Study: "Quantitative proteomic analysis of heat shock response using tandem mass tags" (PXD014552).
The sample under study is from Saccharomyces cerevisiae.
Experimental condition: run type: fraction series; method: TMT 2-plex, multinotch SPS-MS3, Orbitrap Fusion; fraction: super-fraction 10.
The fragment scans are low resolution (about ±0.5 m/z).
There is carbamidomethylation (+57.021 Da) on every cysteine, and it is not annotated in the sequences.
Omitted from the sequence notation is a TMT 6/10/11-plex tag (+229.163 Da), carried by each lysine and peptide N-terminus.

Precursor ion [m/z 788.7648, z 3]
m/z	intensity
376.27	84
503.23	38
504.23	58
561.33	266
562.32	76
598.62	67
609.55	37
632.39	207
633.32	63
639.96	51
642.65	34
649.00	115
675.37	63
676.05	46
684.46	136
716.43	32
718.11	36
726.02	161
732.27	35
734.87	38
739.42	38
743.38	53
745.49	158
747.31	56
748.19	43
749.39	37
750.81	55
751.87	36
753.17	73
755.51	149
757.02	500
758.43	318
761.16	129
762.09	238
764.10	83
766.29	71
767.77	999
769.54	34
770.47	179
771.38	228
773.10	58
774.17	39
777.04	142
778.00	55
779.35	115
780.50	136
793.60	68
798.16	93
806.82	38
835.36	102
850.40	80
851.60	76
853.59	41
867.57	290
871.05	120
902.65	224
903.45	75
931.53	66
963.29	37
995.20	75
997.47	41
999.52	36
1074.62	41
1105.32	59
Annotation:
mz,ion
376.27,y1
561.33,y3
632.39,y4
779.35,y5
850.40,y6
997.47,y7
743.38,y13²⁺
649.00,b8²⁺
684.46,b9²⁺
793.60,b11²⁺
902.65,b13²⁺
562.32,y3+i
633.32,y4+i
Peptide call: KYEAGSTTAM[+15.9949]AFAGQK
Confidence: 99%
Modified residues: oxidation on M10
Theoretical neutral mass: 2363.2764 Da
Precursor mass error: -1.6 ppm
Intensity explained: 21%
From protein: RQC trigger complex helicase SLH1 (SLH1, P53327)
Species: Saccharomyces cerevisiae
Observed mass: 2363.273 Da